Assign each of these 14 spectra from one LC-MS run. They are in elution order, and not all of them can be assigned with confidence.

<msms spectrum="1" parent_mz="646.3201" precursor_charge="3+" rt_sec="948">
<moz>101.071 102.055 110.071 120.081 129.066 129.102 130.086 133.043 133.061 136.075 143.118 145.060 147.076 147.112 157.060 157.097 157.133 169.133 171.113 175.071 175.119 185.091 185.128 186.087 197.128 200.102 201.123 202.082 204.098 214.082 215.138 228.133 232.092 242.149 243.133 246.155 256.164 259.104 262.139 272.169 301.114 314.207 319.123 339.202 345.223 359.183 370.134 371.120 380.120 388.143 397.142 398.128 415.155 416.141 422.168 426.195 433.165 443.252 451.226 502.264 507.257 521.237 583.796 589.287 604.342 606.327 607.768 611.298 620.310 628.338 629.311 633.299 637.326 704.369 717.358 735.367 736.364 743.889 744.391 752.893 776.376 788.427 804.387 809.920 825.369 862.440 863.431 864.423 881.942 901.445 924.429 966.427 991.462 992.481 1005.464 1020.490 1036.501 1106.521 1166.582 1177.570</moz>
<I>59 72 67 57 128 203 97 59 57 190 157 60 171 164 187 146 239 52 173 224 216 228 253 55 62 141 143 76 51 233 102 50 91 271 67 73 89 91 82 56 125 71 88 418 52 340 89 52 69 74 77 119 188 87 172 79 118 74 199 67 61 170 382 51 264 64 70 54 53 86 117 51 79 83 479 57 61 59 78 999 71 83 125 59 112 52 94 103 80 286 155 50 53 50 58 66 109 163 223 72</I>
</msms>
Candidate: SSGSNPP(+15.99)KPPAPSPVVC(+57.02)DK (prob. 70%) or SSGSNP(+15.99)PKPPAPSPVVC(+57.02)DK (prob. 5%) or other (prob. 25%)
Too few site-determining ions to place the modification firmly.
Annotation under the best match: y_14++ = 752.893, y_6+ = 717.358, PP(+15.99)K internal = 339.202, y_11++ = 583.796, y_6++ = 359.183, y_8+ = 901.445, P(+15.99)K internal = 242.149, PP(+15.99)KPPA internal = 604.342, b_3-H2O+ = 214.082, PS internal = 185.091, b_2+ = 175.071, y_11+ = 1166.582, y_1-H2O+ = 129.102, y_8++ = 451.226, b_5-H2O+ = 415.155, b_2-H2O+ = 157.060, y_3+ = 422.168, a_2+ = 147.076, y_4+ = 521.237, y_1+ = 147.112, PS-CO internal = 157.097, b_4-H2O+ = 301.114, y_7+ = 804.387, b_5+ = 433.165, b_11+ = 1036.501, y_1-NH3+ = 130.086, b_3+ = 232.092, GSN internal = 259.104, b_4+ = 319.123, b_5-NH3+ = 416.141, y_13++ = 704.369, y_2+ = 262.139, y_17++ = 881.942, b_9-NH3++ = 426.195, y_14-H2O++ isotope = 744.391, SN internal = 202.082, PV internal = 197.128, SG internal = 145.060, imm. C(cam) = 133.043, y_14-H2O++ = 743.889, y_15++ = 809.920, y_5+ = 620.310, PV-CO internal = 169.133, a_3+ = 204.098

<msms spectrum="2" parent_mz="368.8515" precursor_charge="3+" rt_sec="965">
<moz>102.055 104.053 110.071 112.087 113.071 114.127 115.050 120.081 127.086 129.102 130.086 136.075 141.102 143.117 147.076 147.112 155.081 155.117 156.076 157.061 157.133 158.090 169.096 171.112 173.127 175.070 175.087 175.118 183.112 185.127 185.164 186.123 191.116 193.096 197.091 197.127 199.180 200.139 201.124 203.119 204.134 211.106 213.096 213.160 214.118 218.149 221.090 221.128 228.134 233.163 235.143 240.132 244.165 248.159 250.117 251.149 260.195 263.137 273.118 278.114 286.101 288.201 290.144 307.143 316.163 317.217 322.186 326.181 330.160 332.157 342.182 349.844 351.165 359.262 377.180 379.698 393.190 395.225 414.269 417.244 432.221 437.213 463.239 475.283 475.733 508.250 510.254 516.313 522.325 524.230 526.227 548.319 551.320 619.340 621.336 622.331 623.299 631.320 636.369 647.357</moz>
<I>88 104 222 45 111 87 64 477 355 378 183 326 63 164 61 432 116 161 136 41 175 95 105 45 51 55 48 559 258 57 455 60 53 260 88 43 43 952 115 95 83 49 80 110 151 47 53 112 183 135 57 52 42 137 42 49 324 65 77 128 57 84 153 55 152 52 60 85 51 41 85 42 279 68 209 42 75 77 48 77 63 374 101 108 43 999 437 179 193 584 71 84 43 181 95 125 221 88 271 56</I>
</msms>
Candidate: GPSSEALHLGH (prob. 70%) or other (prob. 30%)
Annotation: a_2+ = 127.086, imm. H = 110.071, a_3+ = 214.118, y_1+ = 156.076, b_2+ = 155.081, y_4+ = 463.239, imm. E = 102.055, y_3+ = 326.181, y_2+ = 213.096, y_8++ = 432.221, y_6+ = 647.357, y_9++ = 475.733, y_7-H2O++ = 379.698, y_10+++ = 349.844

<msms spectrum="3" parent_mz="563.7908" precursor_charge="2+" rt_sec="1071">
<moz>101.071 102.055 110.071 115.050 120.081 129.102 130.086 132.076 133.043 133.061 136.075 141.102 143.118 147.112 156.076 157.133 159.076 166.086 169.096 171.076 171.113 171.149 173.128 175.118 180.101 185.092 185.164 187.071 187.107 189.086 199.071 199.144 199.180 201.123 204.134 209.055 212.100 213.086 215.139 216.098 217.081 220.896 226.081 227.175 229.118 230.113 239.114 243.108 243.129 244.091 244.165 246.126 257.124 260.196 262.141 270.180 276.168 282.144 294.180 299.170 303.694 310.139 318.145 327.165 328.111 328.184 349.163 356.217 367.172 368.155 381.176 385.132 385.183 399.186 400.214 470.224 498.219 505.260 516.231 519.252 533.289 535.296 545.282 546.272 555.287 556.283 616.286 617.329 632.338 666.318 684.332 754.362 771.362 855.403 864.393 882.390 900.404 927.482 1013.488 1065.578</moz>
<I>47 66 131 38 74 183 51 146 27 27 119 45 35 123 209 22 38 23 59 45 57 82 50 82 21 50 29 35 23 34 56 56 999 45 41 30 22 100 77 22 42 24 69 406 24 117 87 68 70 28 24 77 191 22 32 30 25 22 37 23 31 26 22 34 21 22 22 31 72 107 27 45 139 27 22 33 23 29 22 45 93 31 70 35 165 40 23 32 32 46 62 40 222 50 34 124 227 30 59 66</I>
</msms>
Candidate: LLESEGIQTH (prob. 99%)
Annotation: a_2+ = 199.180, b_2+ = 227.175, y_8+ = 900.404, y_7+ = 771.362, y_1+ = 156.076, y_2+ = 257.124, y_5+ = 555.287, y_3+ = 385.183, imm. H = 110.071, y_8-H2O+ = 882.390, QT internal = 230.113, y_3-NH3+ = 368.155, y_2-H2O+ = 239.114, y_3-H2O+ = 367.172, imm. E = 102.055, y_6+ = 684.332, y_9+ = 1013.488, GI internal = 171.113, ES-H2O internal = 199.071, imm. Q = 101.071, y_6-H2O+ = 666.318, ES internal = 217.081, EG-CO internal = 159.076, EG internal = 187.071, GI-CO internal = 143.118, ES-CO internal = 189.086, b_3+ = 356.217, GIQ internal = 299.170, QT-H2O internal = 212.100

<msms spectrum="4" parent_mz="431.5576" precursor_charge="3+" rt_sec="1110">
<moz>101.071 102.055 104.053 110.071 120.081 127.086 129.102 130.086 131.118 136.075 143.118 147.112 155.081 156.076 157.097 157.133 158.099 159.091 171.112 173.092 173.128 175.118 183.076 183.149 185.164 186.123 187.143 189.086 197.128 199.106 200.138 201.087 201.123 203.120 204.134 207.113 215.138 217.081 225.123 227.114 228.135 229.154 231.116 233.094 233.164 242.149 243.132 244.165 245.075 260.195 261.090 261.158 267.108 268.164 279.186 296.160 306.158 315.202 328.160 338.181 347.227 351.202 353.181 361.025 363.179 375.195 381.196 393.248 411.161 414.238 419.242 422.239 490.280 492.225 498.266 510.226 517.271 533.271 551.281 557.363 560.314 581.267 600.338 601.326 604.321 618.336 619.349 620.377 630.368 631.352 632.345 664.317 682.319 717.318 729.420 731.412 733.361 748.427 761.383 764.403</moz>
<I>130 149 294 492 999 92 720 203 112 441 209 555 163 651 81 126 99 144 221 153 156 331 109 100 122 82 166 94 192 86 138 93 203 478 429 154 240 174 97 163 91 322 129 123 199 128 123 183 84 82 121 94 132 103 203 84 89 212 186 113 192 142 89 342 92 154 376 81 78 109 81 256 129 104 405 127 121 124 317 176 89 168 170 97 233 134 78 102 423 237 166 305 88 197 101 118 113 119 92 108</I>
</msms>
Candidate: HEGSVATIGITAH (prob. 98%)
Annotation: y_1+ = 156.076, imm. H = 110.071, y_5+ = 498.266, y_3+ = 328.160, b_6+ = 581.267, y_2+ = 227.114, imm. E = 102.055, b_2+ = 267.108, b_5+ = 510.226, b_7+ = 682.319, b_4+ = 411.161

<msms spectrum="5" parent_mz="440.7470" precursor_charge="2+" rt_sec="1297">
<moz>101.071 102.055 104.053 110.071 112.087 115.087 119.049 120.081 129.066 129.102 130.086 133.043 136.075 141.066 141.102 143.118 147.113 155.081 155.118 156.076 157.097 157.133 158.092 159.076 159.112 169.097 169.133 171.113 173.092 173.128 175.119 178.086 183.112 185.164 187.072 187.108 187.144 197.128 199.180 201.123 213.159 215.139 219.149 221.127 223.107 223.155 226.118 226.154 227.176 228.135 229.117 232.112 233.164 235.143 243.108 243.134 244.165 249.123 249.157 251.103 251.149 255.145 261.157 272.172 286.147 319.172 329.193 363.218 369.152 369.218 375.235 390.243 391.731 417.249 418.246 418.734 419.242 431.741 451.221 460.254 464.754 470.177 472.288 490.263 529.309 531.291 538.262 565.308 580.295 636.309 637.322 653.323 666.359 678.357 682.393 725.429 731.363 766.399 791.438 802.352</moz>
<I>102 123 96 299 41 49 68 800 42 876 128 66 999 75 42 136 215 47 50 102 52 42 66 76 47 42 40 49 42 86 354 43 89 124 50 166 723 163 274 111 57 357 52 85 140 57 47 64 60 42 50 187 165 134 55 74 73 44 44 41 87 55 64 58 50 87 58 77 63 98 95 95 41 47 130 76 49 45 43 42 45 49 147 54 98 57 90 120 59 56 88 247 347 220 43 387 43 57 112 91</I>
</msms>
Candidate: TLTFVSGR (prob. 75%) or other (prob. 25%)
Annotation: imm. F = 120.081, a_2+ = 187.144, b_2+ = 215.139, y_1+ = 175.119, y_6+ = 666.359, b_2-H2O+ = 197.128, y_5+ = 565.308, y_3+ = 319.172, y_1-NH3+ = 158.092, precursor-H2O++ = 431.741, imm. R-NH3 = 112.087

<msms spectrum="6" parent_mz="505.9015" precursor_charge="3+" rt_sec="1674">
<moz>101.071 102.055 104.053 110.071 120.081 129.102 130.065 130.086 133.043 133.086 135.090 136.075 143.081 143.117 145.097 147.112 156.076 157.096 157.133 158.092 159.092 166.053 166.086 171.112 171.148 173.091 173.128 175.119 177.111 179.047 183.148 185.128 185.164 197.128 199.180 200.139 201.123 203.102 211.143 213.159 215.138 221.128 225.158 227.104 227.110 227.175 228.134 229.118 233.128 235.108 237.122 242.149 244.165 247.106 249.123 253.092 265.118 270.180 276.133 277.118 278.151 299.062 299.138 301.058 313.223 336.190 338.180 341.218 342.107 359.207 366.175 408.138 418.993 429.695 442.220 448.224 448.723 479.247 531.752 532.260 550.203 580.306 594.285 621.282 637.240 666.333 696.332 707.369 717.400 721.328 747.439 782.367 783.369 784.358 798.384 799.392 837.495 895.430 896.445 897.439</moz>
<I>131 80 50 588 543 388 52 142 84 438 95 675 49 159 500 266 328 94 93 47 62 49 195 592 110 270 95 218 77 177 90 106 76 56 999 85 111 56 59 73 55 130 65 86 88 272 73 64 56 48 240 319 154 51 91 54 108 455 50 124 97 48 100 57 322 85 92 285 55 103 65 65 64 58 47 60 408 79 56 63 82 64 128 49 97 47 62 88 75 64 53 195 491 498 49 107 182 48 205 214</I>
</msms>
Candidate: LDHLDLATSC(+57.02)YAH (prob. 75%) or other (prob. 25%)
Annotation: imm. Y = 136.075, imm. H = 110.071, y_1+ = 156.076, b_5+ = 594.285, a_2+ = 201.123, y_5+ = 637.240, a_3+ = 338.180, b_6+ = 707.369, y_2+ = 227.110, imm. C(cam) = 133.043, y_4+ = 550.203, b_3+ = 366.175, b_2+ = 229.118

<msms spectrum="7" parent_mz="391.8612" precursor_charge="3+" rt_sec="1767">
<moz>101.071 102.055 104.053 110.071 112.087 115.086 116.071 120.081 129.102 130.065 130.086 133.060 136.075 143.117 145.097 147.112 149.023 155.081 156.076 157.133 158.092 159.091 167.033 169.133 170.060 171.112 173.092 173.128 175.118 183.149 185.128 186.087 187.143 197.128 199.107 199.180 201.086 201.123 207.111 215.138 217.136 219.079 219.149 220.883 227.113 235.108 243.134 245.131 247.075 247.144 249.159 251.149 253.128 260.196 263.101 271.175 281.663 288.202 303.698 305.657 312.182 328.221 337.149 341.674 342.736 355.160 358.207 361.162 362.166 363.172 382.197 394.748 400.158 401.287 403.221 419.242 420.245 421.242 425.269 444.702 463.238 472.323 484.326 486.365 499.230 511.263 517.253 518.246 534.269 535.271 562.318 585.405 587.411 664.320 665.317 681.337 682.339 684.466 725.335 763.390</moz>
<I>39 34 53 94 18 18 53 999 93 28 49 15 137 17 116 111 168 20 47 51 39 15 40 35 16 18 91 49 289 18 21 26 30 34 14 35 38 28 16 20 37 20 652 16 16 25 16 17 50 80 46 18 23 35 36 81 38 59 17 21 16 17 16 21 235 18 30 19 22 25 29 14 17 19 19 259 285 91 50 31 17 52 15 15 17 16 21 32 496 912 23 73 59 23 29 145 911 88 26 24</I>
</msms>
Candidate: TALYDFHVAH (prob. 80%) or other (prob. 20%)
Annotation: imm. F = 120.081, imm. Y = 136.075, a_2+ = 145.097, imm. H = 110.071, b_2+ = 173.092, y_1+ = 156.076, y_7++ = 444.702, y_6+ = 725.335, y_6++ = 363.172, y_5++ = 305.657, b_2-H2O+ = 155.081, y_4+ = 463.238, y_2+ = 227.113

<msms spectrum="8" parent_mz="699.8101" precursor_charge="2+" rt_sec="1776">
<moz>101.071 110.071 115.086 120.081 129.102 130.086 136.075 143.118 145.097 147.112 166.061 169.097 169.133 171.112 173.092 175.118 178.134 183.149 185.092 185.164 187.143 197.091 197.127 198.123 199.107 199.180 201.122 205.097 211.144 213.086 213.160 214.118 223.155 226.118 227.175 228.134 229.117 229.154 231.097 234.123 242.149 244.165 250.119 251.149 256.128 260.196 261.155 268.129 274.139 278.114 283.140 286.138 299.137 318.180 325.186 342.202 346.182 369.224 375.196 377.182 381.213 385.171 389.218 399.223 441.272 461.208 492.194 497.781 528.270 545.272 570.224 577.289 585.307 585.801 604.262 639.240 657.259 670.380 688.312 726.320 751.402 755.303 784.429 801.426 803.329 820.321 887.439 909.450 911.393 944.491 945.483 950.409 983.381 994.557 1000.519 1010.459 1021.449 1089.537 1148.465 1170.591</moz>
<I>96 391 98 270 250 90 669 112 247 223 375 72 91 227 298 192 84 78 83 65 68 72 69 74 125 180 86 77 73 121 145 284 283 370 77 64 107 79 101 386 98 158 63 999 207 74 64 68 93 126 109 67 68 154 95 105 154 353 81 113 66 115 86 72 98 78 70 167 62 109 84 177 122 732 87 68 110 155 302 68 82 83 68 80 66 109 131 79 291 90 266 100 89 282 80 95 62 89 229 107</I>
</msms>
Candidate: VNYAFDPVDDDK selected as M+1 (prob. 85%) or other (prob. 15%)
Annotation: imm. Y = 136.075, y_6+ = 688.312, b_2+ = 214.118, imm. F = 120.081, y_1-H2O+ = 129.102, y_1+ = 147.112, b_3+ = 377.182, y_8+ = 950.409, y_1-NH3+ = 130.086, b_2-NH3+ = 197.091, y_4+ = 492.194, b_9+ = 1021.449

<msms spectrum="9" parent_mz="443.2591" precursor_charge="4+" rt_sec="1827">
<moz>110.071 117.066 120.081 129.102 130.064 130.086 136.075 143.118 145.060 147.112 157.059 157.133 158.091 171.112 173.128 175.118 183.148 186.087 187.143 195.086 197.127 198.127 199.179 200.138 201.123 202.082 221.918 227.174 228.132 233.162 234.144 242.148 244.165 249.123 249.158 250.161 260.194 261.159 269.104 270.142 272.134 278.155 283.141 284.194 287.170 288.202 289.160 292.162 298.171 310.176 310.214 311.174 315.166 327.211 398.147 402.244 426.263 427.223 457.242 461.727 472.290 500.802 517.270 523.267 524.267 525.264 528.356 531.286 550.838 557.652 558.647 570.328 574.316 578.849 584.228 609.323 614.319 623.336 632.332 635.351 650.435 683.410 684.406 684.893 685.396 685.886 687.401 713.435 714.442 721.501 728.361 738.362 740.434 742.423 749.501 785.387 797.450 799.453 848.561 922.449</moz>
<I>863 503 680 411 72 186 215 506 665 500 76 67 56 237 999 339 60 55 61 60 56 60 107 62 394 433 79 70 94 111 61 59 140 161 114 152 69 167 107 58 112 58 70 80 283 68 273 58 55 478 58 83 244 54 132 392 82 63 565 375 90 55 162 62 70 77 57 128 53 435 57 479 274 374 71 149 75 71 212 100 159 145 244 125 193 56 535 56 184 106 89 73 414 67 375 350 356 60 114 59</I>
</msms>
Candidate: VGLRPILVHGGGPDINR (prob. 99%)
Annotation: imm. H = 110.071, y_16+++ = 557.652, a_2+ = 129.102, y_3+ = 402.244, y_9++ = 461.727, b_7+ = 749.501, b_12++ = 578.849, y_8+ = 785.387, y_1+ = 175.118, y_2+ = 289.160, b_14++ isotope = 685.396, y_4+ = 517.270, b_14++ = 684.893, b_8+ = 848.561, y_2-NH3+ = 272.134, a_7+ = 721.501, y_7+ = 728.361, y_5+ = 614.319, y_9+ = 922.449, y_1-NH3+ = 158.091, GLR internal = 327.211

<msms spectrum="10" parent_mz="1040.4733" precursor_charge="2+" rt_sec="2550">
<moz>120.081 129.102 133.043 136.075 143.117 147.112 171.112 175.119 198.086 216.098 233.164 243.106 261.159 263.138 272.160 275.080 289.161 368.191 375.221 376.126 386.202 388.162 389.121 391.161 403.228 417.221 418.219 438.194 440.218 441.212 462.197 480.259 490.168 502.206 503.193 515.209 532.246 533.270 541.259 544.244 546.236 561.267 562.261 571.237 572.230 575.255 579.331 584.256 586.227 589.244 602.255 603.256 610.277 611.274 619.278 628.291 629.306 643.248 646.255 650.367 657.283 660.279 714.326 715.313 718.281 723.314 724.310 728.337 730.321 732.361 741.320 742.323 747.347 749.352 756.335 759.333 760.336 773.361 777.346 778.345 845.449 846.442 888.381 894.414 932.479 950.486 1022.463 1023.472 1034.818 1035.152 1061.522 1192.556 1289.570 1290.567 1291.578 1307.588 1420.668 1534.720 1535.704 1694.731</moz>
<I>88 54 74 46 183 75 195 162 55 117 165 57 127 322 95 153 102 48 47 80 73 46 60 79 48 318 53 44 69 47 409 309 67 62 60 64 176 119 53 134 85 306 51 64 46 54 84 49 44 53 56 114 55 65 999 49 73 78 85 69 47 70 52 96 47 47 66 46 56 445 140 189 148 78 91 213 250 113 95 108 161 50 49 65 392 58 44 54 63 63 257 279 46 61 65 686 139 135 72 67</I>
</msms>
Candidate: AVTNC(+57.02)NIDMESLISDQNR (prob. 99%)
Annotation: y_5+ = 619.278, y_11+ = 1307.588, y_6+ = 732.361, y_8+ = 932.479, y_3+ = 417.221, y_10+ = 1192.556, y_9+ = 1061.522, b_2+ = 171.112, a_2+ = 143.117, y_4+ = 532.246, y_1+ = 175.119, y_7+ = 845.449, NC(+57.02) internal = 275.080, y_12+ = 1420.668, y_13+ = 1534.720, TN internal = 216.098, b_7+ = 773.361, y_2+ = 289.161, b_3+ = 272.160, b_7-NH3+ = 756.335, b_5+ = 546.236, TNC(+57.02) internal = 376.126, b_6-NH3+ = 643.248, imm. C(cam) = 133.043, b_4+ = 386.202, b_6+ = 660.279, TNC(+57.02)N internal = 490.168, y_14+ = 1694.731, y_11-NH3+ isotope = 1291.578, NC(+57.02)NI internal = 502.206, y_11-NH3+ = 1290.567, NC(+57.02)N internal = 389.121, C(+57.02)NID internal = 503.193, QN internal = 243.106, y_5-NH3+ = 602.255, TN-H2O internal = 198.086, b_8+ = 888.381, b_4-H2O+ = 368.191, C(+57.02)NI internal = 388.162, y_11-H2O+ = 1289.570

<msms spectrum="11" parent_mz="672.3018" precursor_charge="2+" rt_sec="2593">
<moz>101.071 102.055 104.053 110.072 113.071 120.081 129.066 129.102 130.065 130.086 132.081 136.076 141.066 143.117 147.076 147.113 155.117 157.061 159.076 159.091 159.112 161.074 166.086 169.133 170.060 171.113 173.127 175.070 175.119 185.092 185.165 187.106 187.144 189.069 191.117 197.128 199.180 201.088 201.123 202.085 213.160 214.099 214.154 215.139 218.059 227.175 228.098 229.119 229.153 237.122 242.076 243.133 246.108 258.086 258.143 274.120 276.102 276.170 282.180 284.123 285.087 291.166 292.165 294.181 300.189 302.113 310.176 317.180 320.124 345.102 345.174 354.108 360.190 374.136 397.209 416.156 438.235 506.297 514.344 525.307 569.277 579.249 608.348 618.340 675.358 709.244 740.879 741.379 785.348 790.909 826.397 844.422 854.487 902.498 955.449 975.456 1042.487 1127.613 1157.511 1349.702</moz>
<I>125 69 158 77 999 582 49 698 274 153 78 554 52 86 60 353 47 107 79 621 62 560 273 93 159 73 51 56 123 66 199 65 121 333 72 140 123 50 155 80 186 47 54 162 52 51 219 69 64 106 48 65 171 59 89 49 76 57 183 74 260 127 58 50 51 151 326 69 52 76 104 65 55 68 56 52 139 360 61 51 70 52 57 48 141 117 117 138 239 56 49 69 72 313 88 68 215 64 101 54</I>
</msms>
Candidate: WDSGISEMFGSK (prob. 98%)
Annotation: y_1-H2O+ = 129.102, imm. W = 159.091, imm. F = 120.081, y_1+ = 147.113, y_7+ = 785.348, y_10+ = 1042.487, imm. M = 104.053, y_1-NH3+ = 130.086, b_2+ = 302.113, y_4+ = 438.235, y_3+ = 291.166, SGIS internal = 345.174, y_11+ = 1157.511, SGI internal = 258.143, y_9+ = 955.449, y_5+ = 569.277, imm. E = 102.055, a_2+ = 274.120

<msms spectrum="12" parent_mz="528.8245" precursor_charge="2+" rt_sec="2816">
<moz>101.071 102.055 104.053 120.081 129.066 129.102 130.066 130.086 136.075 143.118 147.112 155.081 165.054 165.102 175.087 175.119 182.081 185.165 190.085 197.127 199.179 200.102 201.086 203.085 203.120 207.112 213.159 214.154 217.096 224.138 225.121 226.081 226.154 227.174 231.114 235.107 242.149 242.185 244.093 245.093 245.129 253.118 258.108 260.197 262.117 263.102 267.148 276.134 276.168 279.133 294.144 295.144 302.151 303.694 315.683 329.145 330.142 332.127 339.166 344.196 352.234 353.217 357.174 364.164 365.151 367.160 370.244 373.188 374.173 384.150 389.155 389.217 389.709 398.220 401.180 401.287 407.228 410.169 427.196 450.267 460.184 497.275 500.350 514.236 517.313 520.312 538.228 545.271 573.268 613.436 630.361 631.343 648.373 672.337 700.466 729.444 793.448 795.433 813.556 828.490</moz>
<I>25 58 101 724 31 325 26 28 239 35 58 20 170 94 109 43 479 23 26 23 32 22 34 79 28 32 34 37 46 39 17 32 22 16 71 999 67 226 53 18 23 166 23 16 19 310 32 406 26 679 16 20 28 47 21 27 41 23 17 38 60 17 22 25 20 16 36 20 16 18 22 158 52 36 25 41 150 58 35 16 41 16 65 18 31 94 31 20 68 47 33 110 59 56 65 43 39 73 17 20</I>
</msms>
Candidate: ENLSLVLLR (prob. 70%) or other (prob. 30%)
Annotation: precursor-NH3++ = 520.312, y_6+ = 700.466, y_4+ = 500.350, a_1+ = 102.055, b_2+ = 244.093, y_5+ = 613.436, y_1+ = 175.119, y_3+ = 401.287, b_2-H2O+ = 226.081, b_3+ = 357.174, y_7+ = 813.556, b_3-H2O+ = 339.166

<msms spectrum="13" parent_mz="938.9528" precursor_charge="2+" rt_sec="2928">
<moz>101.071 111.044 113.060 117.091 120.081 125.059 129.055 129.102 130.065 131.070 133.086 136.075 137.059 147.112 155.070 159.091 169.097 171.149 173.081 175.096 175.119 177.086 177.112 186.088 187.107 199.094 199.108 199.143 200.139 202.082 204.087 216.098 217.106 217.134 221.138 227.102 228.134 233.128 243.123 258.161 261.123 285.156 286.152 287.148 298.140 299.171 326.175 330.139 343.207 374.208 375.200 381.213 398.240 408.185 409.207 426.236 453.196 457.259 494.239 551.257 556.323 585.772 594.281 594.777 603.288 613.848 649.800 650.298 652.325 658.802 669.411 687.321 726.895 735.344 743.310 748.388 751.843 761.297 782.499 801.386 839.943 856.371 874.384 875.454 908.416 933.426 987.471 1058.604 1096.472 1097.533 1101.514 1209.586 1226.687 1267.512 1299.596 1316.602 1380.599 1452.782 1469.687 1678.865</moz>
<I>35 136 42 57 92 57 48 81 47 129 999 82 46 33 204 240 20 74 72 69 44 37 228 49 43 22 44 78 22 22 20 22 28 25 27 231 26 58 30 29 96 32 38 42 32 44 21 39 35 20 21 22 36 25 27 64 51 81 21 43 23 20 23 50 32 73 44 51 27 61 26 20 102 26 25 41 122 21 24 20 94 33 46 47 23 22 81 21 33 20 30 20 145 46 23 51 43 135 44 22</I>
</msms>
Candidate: VVGQLLDDEC(+57.02)PEDFIK (prob. 70%) or other (prob. 30%)
Annotation: imm. F = 120.081, y_1-H2O+ = 129.102, b_2+ = 199.143, a_2+ = 171.149, y_10+ = 1267.512, y_11+ = 1380.599, y_6+ = 748.388, imm. Q = 101.071, y_1+ = 147.112, y_7+ = 908.416

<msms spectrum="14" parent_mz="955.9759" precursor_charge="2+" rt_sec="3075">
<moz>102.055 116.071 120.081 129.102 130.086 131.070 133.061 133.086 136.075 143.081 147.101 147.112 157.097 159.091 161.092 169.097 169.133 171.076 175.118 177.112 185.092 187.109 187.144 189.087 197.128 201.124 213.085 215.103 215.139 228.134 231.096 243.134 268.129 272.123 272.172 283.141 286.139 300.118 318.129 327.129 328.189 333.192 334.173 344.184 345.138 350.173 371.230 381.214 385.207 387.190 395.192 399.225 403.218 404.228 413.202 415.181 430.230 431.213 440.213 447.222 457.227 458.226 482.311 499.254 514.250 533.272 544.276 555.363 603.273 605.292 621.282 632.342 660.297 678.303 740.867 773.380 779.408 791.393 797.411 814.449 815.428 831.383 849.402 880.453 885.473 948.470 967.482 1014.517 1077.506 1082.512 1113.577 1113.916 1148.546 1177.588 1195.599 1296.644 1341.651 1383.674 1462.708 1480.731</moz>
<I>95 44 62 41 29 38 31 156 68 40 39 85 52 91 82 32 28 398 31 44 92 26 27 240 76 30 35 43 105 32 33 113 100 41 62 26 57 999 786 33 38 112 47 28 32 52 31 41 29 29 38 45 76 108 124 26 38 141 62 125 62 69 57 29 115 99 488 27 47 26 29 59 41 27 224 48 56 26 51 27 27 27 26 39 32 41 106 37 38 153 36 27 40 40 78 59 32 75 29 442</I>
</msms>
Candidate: DVIELYYEASSGTPLPR selected as M+1 (prob. 55%) or other (prob. 45%)
Annotation: imm. E = 102.055, imm. Y = 136.075, b_4+ = 457.227, y_2+ = 272.172, y_4+ = 482.311, y_8-NH3+ = 797.411, b_2+ = 215.103, y_11+ = 1177.588, b_3+ = 328.189, y_10+ = 1014.517, y_9+ = 885.473, y_1+ = 175.118, y_10-NH3++ = 499.254, y_8+ = 814.449, a_2+ = 187.109

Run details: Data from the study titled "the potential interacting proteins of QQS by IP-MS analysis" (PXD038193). Species: Arabidopsis thaliana. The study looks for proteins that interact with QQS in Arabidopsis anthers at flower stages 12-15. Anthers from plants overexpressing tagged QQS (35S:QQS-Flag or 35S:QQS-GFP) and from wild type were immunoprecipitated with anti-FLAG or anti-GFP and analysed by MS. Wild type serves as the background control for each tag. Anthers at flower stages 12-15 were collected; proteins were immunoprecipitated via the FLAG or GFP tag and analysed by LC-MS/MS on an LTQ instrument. Recorded for this sample: material: anthers; time: flower stage 12-15; genotype: QQS overexpression (35S:QQS-Flag); extract: anti-FLAG immunoprecipitation. The proteins were cleaved with trypsin. Fragmentation by HCD; spectra measured on LTQ.